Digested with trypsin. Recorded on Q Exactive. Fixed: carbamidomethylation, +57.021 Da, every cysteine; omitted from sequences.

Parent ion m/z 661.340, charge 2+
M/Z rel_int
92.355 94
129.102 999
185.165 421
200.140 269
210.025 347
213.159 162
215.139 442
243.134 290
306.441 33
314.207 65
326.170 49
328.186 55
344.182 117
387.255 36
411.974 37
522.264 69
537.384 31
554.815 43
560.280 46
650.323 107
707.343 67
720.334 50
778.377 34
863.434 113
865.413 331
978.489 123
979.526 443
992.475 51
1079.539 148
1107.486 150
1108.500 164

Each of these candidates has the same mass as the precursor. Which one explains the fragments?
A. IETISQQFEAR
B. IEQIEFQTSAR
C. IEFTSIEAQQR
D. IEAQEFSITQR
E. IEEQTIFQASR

A fits best. Ion matches (b and y): 8 for A, 2 for B, 2 for C, 2 for D and 2 for E.

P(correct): 0.99
Ions assigned:
mz,ion
215.139,a2
243.134,b2
326.170,b3-H2O
344.182,b3
522.264,y4
650.323,y5
778.377,y6
865.413,y7
978.489,y8
1079.539,y9